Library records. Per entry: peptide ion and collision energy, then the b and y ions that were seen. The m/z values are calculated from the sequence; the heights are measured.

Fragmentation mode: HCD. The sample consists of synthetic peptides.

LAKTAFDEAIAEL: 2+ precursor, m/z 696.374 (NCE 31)
132.102 : 17 <y1>; 185.128 : 18 <b2>; 261.145 : 14 <y2>; 313.223 : 3 <b3>; 332.182 : 16 <y3>
414.271 : 4 <b4>; 438.727 : 16 <b8^2+>; 445.266 : 3 <y4>; 474.245 : 40 <b9^2+>; 485.308 : 9 <b5>
530.787 : 11 <b10^2+>; 566.306 : 5 <b11^2+>; 632.377 : 10 <b6>; 747.404 : 9 <b7>; 876.446 : 28 <b8>
947.483 : 100 <b9>; 1060.567 : 34 <b10>; 1131.604 : 22 <b11>; 1207.620 : 3 <y11>; 1260.647 : 6 <b12>

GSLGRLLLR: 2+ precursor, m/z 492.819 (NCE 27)
145.061 : 10 <b2>; 175.119 : 100 <y1>; 258.145 : 5 <b3>; 288.203 : 14 <y2>; 315.166 : 2 <b4>
349.221 : 3 <b7^2+>; 364.250 : 3 <y6^2+>; 401.287 : 10 <y3>; 405.763 : 3 <b8^2+>; 420.793 : 9 <y7^2+>
471.267 : 14 <b5>; 514.371 : 27 <y4>; 584.352 : 5 <b6>; 697.436 : 24 <b7>; 810.520 : 84 <b8>

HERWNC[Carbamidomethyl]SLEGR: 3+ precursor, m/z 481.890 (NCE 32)
175.119 : 9 <y1>; 212.109 : 5 <b3^2+>; 232.140 : 37 <y2>; 267.109 : 8 <b2>; 305.148 : 2 <b4^2+>
361.183 : 26 <y3>; 362.170 : 15 <b5^2+>; 423.210 : 3 <b3>; 442.185 : 13 <b6^2+>; 474.267 : 25 <y4>
485.701 : 23 <b7^2+>; 542.243 : 5 <b8^2+>; 561.299 : 30 <y5>; 589.280 : 34 <y9^2+>; 606.764 : 7 <b9^2+>
609.289 : 1 <b4>; 635.275 : 1 <b10^2+>; 653.802 : 100 <y10^2+>; 721.330 : 13 <y6>; 723.332 : 7 <b5>
835.373 : 5 <y7>; 970.395 : 2 <b7>; 1021.452 : 4 <y8>; 1083.479 : 1 <b8>